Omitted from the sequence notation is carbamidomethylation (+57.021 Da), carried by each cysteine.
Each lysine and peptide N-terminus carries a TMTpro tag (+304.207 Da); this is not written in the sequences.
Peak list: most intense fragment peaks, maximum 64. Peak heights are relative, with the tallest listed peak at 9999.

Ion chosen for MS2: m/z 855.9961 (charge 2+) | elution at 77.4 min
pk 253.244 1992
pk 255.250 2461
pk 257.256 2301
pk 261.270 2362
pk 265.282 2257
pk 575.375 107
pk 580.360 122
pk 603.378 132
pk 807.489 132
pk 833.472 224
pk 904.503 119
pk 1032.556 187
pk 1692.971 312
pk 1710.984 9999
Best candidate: GLQTEAQVEK
Confidence: good, 90%
Mods: only the fixed ones | Formula: C62[13C]14H129N15[15N]4O24 | Intensity explained: 49% | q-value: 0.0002 | From protein: CTTNBP2 N-terminal like (Cttnbp2nl, G3IKU2) | Position in protein: 228-237 | Protein's organism: Cricetulus griseus | Precursor neutral mass: 1709.978 Da | Residues the ladder does not order: G1-Q3, T4-E5, E9-K10
Peak identities:
pk 253.244 1992 <?>
pk 255.250 2461 <?>
pk 257.256 2301 <?>
pk 261.270 2362 <?>
pk 265.282 2257 <?>
pk 575.375 107 <a3>
pk 580.360 122 <y2>
pk 603.378 132 <b3>
pk 807.489 132 <y4>
pk 833.472 224 <b5>
pk 904.503 119 <b6>
pk 1032.556 187 <b7>
pk 1692.971 312 <?>
pk 1710.984 9999 <parent>

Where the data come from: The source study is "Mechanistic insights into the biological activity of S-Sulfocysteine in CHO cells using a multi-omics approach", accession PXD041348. Sample origin: Cricetulus griseus. Conditions of this sample: run type: fraction series; strain: CHO-K1 GS; material: cells; extract: tryptic peptides, high pH reversed-phase fraction; fraction: fraction 2. The protein sample was treated with trypsin for digestion. The peptides were measured on timsTOF Pro.